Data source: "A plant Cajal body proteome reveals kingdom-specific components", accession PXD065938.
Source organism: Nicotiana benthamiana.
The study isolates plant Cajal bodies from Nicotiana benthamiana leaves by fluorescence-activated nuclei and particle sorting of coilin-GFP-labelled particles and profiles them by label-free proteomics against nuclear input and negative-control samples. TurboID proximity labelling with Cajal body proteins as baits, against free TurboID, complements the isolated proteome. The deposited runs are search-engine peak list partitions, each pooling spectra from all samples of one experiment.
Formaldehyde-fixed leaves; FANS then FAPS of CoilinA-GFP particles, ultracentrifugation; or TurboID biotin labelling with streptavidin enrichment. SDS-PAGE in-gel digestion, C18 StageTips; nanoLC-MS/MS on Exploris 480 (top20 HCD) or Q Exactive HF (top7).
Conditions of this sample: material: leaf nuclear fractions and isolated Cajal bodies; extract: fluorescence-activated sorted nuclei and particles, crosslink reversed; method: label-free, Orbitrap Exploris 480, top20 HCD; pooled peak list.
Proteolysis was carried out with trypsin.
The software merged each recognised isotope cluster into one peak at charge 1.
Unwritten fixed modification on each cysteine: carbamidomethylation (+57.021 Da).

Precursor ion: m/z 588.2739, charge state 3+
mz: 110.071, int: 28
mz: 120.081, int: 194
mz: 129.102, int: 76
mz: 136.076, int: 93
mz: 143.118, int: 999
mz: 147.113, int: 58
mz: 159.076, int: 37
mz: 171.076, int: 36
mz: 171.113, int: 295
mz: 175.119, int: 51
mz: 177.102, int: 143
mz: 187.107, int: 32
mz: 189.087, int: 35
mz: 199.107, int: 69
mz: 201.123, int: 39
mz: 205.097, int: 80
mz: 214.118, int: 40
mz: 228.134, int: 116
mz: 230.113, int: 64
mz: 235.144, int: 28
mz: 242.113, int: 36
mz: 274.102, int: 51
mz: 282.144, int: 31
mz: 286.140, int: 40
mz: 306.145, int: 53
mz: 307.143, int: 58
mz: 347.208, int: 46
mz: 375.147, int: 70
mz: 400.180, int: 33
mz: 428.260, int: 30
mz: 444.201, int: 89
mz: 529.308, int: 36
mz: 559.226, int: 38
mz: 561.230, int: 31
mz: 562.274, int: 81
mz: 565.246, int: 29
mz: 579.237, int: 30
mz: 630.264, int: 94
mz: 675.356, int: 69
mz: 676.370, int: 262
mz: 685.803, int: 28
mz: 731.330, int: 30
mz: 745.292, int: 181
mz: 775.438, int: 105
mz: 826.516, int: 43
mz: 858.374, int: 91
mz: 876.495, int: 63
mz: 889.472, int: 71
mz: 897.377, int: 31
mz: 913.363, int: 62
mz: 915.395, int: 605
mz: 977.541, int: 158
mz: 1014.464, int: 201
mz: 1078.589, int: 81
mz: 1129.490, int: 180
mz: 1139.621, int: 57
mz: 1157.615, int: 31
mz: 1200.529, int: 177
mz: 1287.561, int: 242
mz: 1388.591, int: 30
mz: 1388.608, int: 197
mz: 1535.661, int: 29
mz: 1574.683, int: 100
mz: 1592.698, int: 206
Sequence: GIGFTSADVGLDADHCK
Match probability: 99%
Precursor error: +0.4 ppm
Backbone bonds with an ion: 15 of 16
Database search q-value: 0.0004
Precursor neutral mass: 1761.800 Da
Residues the ladder does not order: G1-I2
Peak labels: 110.071 is immonium H | 120.081 is immonium F | 129.102 is y1-H2O | 143.118 is a2 | 147.113 is y1 | 159.076 is int SA | 171.076 is int TS-H2O | 171.113 is b2 | 177.102 is int GF-CO | 189.087 is int TS | 205.097 is int GF | 228.134 is b3 | 274.102 is int SAD | 286.140 is int ADV | 306.145 is int GFT | 307.143 is y2 | 375.147 is int TSAD | 444.201 is y3 | 559.226 is y4 | 565.246 is y10++ | 630.264 is y5 | 685.803 is y13-H2O++ | 731.330 is b8-H2O | 745.292 is y6 | 858.374 is y7 | 915.395 is y8 | 1014.464 is y9 | 1129.490 is y10 | 1200.529 is y11 | 1287.561 is y12 | 1388.608 is y13 | 1574.683 is y15-H2O | 1592.698 is y15